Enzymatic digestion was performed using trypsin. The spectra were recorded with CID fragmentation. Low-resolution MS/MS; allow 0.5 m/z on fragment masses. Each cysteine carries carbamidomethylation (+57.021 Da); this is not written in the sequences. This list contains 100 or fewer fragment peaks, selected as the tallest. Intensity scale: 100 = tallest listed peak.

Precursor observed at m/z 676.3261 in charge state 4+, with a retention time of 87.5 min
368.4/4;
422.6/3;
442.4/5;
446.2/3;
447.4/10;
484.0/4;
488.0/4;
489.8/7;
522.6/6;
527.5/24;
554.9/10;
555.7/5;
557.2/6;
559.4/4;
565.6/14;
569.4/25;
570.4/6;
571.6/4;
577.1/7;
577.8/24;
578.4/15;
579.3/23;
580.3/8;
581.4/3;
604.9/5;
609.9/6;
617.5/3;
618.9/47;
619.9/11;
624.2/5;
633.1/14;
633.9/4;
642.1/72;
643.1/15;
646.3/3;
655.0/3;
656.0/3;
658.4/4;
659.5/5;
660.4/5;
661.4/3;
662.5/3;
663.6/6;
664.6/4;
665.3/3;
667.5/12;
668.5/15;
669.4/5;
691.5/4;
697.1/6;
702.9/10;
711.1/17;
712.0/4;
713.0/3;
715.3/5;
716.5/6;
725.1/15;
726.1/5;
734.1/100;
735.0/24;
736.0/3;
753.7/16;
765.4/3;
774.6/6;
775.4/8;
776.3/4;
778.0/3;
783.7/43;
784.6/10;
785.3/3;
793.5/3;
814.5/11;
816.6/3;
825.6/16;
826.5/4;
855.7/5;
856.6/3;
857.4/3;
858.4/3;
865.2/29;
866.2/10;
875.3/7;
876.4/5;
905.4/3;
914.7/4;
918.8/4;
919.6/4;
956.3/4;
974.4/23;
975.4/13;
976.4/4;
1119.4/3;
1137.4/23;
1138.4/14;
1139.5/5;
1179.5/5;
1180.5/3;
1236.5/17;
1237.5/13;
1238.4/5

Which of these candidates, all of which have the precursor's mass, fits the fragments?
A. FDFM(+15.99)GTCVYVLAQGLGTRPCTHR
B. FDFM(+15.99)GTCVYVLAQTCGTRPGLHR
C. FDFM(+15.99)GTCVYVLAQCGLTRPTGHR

Answer B: FDFM(+15.99)GTCVYVLAQTCGTRPGLHR. For the b and y ions, the match counts are 22 for A, 27 for B and 21 for C.

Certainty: 99%
What each peak is: 579.3 y5, 447.4 y8^2, 527.5 y9^2, 577.8 y10^2, 642.1 y11^2, 734.1 y13^2, 783.7 y14^2, 865.2 y15^2, 557.2 b4, 715.3 b6, 875.3 b7, 974.4 b8, 1137.4 b9, 1236.5 b10, 618.9 b10^2, 711.1 b12^2, 825.6 b14^2, 668.5 y12-H2O^2, 956.3 b8-H2O, 1119.4 b9-H2O, 580.3 y5 iso1, 975.4 b8 iso1, 1138.4 b9 iso1, 1237.5 b10 iso1